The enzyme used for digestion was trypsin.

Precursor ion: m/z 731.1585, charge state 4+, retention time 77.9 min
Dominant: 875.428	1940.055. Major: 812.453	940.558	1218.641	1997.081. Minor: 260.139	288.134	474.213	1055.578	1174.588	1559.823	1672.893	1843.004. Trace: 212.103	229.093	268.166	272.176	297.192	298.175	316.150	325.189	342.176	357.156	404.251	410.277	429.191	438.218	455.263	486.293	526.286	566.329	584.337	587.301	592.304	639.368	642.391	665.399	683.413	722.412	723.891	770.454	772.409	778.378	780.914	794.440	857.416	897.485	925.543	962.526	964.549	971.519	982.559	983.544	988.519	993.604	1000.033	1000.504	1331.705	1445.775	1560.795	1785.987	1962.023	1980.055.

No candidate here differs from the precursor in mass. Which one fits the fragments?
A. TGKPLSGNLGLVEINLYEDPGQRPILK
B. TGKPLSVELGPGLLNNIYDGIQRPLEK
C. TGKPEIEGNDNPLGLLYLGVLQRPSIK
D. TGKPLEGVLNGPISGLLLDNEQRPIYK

Pick B, TGKPLSVELGPGLLNNIYDGIQRPLEK.

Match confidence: 99%
Fragment assignments: y4 at 486.29 | y5 at 642.39 | y6 at 770.45 | y8 at 940.56 | y9 at 1055.58 | y10 at 1218.64 | y12 at 1445.78 | y13 at 1559.82 | y14 at 1672.89 | y15 at 1785.99 | y16 at 1843.00 | y17 at 1940.06 | y18 at 1997.08 | b6 at 584.34 | b7 at 683.41 | b8 at 812.45 | b9 at 925.54 | b10 at 982.56 | y18-NH3 at 1980.06 | b6-H2O at 566.33 | b7-H2O at 665.40 | b8-H2O at 794.44 | b10-H2O at 964.55 | internal-GPG at 212.10 | internal-NN at 229.09 | internal-LGP at 268.17 | internal-PLS at 298.18 | internal-SVE at 316.15 | internal-LGPG at 325.19 | internal-LNN at 342.18 | internal-LLNN at 455.26 | internal-PLSVE at 526.29 | internal-PLSVEL at 639.37